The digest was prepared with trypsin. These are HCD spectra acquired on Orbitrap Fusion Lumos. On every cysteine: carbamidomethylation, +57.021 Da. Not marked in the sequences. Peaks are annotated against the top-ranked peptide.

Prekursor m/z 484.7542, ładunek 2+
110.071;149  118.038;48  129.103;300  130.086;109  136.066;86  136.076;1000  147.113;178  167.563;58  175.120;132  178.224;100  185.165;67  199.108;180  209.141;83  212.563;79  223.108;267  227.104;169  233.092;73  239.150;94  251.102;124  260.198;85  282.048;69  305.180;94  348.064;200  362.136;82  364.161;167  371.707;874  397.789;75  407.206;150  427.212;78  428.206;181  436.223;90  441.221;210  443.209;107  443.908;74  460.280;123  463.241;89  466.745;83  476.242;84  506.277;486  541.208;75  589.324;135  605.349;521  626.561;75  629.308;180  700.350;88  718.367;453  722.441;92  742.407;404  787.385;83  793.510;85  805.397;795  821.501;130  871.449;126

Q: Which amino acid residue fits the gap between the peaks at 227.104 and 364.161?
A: The gap equals 137.057 and corresponds to histidine (H), which has a residue mass of 137.059.

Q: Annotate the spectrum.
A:
imm H 110.071
y1+ 175.120
a2+ 199.108
b2+ 227.104
b3+ 364.161
y6++ 371.707
y3+ 407.206
p-NH3++ 476.242
y4+ 506.277
y5+ 605.349
y6+ 742.407
y7+ 871.449

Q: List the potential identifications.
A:
- PEHVVMTR (prob. 99%)

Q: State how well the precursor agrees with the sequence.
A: Theoretical m/z 484.7527; mass error +3.0 ppm.